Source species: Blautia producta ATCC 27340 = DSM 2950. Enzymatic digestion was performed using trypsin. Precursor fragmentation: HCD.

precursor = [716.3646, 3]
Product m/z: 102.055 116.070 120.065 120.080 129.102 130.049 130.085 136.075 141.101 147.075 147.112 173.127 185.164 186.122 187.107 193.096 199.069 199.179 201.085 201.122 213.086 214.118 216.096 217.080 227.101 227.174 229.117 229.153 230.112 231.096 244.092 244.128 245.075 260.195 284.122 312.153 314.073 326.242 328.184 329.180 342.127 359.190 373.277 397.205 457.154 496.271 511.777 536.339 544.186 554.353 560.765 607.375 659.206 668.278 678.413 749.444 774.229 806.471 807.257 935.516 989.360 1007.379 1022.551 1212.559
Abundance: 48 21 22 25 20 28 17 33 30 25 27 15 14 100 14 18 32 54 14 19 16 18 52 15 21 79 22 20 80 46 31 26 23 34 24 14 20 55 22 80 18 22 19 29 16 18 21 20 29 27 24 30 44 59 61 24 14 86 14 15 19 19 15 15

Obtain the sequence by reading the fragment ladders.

Precursor m/z 716.3646 at 3+ works out to 2146.072 Da neutral mass.

Reading from the C-terminal end, the y series starts at water plus a proton (19.018):
y1 147.112: +128.094 = K
y2 260.195: +113.083 = L/I
y3 373.277: +113.082 = L/I
y4 536.339: +163.062 = Y
y5 607.375: +71.036 = A
y6 678.413: +71.038 = A
y7 749.444: +71.031 = A
y8 806.471: +57.027 = G
y9 935.516: +129.045 = E
End of the y ladder to MH+: 1211.56 = a gap that this step does not resolve

b ladder, read from the N-terminal end, beginning with a proton (1.007):
b2 227.174: +226.167 = maybe L/I + L/I
b3 326.242: +99.068 = V
b5 554.353: +228.111 = a gap that fits D + L/I, or E + V, or M + P (order open)
b? 1212.559: +658.206 = a gap that this step does not resolve

Sequence with mass gaps: [gap 226.167]V[gap 228.111][gap 658.206]EGAAAYLLK. L = Leu or Ile.

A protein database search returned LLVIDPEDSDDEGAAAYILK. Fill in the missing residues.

LL accounts for the 226.167 gap (calc. 226.168).
ID accounts for the 228.111 gap (calc. 228.111).
PEDSDD accounts for the 658.206 gap (calc. 658.208).
Calculated mass 2146.068 Da; observed 2146.072 Da.

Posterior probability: 0.99
Ions assigned:
102.055	imm(E)
129.102	y1-H2O
130.085	y1-NH3
136.075	imm(Y)
147.112	y1
199.179	a2
214.118	int. AAA
227.174	b2
260.195	y2
326.242	b3
328.184	int. VID
342.127	int. DPE
373.277	y3
457.154	int. DPED
536.339	y4
544.186	int. PEDSD
554.353	b5
607.375	y5
659.206	int. PEDSDD
678.413	y6
749.444	y7
806.471	y8
935.516	y9
1212.559	b11